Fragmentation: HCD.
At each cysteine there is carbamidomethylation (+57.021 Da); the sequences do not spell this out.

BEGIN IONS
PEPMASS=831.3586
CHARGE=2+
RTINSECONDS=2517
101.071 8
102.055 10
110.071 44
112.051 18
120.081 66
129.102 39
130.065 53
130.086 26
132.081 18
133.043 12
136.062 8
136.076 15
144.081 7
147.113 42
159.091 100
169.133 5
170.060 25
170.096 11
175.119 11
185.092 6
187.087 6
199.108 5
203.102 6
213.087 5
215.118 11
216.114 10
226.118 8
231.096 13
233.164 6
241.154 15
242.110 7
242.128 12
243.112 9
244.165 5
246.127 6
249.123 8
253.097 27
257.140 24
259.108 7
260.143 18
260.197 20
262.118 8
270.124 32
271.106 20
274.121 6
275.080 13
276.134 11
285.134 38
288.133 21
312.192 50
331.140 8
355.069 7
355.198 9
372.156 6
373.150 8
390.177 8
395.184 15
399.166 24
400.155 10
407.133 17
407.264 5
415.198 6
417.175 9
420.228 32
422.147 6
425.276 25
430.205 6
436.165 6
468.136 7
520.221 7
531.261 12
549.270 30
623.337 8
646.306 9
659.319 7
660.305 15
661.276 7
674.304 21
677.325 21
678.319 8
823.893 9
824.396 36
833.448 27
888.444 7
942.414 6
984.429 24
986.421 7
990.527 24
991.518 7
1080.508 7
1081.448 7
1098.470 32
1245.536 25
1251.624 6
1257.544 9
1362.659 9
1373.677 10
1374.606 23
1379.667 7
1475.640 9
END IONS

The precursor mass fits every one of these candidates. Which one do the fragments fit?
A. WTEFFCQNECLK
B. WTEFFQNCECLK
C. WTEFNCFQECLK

Choice C (WTEFNCFQECLK). How many b and y ions match? 10 for A, 10 for B and 12 for C.

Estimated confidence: 0.99
Peaks accounted for:
147.113 → y1
260.197 → y2
420.228 → y3
549.270 → y4
677.325 → y5
824.396 → y6
984.429 → y7
1098.470 → y8
1245.536 → y9
1475.640 → y11
288.133 → b2
417.175 → b3
129.102 → y1-H2O
130.086 → y1-NH3
531.261 → y4-H2O
659.319 → y5-H2O
660.305 → y5-NH3
1081.448 → y8-NH3
270.124 → b2-H2O
399.166 → b3-H2O
260.143 → a2
422.147 → internal FNC
436.165 → internal CFQ
101.071 → imm Q
102.055 → imm E
120.081 → imm F
133.043 → imm C(cam)
159.091 → imm W